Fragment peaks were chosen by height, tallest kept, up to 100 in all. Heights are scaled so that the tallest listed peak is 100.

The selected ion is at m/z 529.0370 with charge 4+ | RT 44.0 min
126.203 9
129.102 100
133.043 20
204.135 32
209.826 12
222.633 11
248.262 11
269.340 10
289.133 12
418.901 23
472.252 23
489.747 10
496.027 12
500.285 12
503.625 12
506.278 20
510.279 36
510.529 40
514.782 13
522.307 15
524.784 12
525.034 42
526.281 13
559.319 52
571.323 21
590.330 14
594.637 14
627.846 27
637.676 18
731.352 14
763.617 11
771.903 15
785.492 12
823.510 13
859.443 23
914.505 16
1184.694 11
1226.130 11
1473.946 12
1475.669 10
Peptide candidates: {"DRTVVC(+57.02)KHWLRGLC(+57.02)KKG": "good"}
Modified residues: carbamidomethylation on C6 and carbamidomethylation on C14
Chemical formula: C91H153N31O23S2
Monoisotopic mass: 2112.1197 Da
Mass error: -0.4 ppm
From protein: Cleavage and polyadenylation specificity factor subunit 4 (LOC113497864, A0A7E5VYL7)
Protein positions: 64-80
Organism: Trichoplusia ni
Neutral mass: 2112.119 Da
Order not fixed by the main ion series: D1-V4, W9-C14, K16-G17
Explained peaks:
  133.043 immonium C(cam)
  204.135 y(2)
  418.901 y(10)^3
  472.252 b(4)
  489.747 b(8)-H2O^2
  524.784 prec-NH3^4
  559.319 y(9)^2
  571.323 b(5)
  594.637 b(14)^3
  627.846 y(10)^2
  731.352 b(6)
  771.903 y(12)^2
  859.443 b(7)

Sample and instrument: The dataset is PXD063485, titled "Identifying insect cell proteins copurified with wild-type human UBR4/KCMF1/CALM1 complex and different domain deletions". Organism: Trichoplusia ni. Conditions of this sample: strain: High Five cells; material: purified recombinant human UBR4/KCMF1/CALM1 complex with copurified insect proteins; extract: HisTrap affinity and size-exclusion purification. Digestion protease: Asp-N. Acquisition details: instrument Orbitrap Exploris 480, fragmentation HCD.